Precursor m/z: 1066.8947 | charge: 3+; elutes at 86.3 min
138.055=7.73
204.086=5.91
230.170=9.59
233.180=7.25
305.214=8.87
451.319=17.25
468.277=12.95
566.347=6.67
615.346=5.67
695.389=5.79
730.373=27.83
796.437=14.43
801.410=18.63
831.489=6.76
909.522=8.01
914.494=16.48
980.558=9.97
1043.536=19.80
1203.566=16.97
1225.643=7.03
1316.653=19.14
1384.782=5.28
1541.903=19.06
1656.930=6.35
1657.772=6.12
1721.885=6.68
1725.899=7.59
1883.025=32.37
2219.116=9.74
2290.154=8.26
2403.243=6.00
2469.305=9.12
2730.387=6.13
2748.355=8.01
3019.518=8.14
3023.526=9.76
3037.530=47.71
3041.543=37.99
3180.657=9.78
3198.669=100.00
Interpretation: [TMTpro]-YFDALEC[Carbamidomethyl]LPEDK[TMTpro]EALTEDK[TMTpro]
Match confidence: 0.99
Lower-ranked matches: n/a
Modifications: a TMTpro tag on the N-terminus, carbamidomethylation on C7, a TMTpro tag on K12 and a TMTpro tag on K19
Calculated monoisotopic mass: 3197.6624 Da
Precursor error: -0.0 ppm
Share of listed intensity explained: 69%
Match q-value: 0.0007
Observed mass: 3197.662 Da
Identified fragments:
451.319 y1
566.347 y2
695.389 y3
796.437 y4
909.522 y5
980.558 y6
1541.903 y8
1656.930 y9
1883.025 y11
2469.305 y16
468.277 b1
615.346 b2
730.373 b3
801.410 b4
914.494 b5
1043.536 b6
1203.566 b7
1316.653 b8
1657.772 b11
2219.116 b13
2290.154 b14
2403.243 b15
2748.355 b18
3198.669 precursor
305.214 cleaved tag

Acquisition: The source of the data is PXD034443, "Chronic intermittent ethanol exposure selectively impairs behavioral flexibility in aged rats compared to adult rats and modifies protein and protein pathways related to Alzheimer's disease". The sample was taken from Rattus norvegicus. Sample details: material: hippocampus; time: aged (70 weeks old at start); tmt mix: ethanol gavage and water gavage rats; fraction: 20. The digestion used trypsin. The measurements were made on Q Exactive HF.